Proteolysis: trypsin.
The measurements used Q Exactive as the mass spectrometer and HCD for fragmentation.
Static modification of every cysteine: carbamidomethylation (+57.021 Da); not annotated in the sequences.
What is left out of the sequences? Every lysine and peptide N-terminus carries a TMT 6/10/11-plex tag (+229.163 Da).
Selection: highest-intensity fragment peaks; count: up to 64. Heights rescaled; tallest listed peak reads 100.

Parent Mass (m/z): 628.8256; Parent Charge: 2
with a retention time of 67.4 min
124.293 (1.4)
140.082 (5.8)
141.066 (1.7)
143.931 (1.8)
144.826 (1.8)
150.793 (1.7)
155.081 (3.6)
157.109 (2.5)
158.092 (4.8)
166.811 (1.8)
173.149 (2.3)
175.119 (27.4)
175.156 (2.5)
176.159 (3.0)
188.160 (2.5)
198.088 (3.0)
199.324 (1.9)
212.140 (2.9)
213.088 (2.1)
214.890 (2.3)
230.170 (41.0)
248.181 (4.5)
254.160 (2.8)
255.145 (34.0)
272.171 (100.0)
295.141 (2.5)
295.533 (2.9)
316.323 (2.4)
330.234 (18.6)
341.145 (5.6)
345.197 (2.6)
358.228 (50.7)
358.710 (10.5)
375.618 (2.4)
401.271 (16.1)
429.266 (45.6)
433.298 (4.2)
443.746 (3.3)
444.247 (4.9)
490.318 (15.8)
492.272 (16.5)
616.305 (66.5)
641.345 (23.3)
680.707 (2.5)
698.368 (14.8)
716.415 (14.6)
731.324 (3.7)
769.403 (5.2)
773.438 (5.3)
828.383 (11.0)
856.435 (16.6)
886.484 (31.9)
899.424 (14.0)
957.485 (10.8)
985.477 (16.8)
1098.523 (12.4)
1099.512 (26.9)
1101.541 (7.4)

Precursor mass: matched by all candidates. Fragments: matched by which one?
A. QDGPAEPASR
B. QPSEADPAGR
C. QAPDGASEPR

The answer is C. How many b and y ions match? 4 for A, 3 for B and 13 for C.

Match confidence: confident, 99%
Fragment ions: 157.109 y1-H2O, 158.092 y1-NH3, 175.119 y1, 213.088 internal-PD, 230.170 intact tag, 254.160 y2-H2O, 255.145 y2-NH3, 272.171 y2, 330.234 a1, 341.145 internal-APDG, 358.228 b1, 401.271 a2, 429.266 b2, 616.305 y6, 641.345 b4, 698.368 b5, 731.324 y7, 769.403 b6, 828.383 y8, 856.435 b7, 899.424 y9, 957.485 a8, 985.477 b8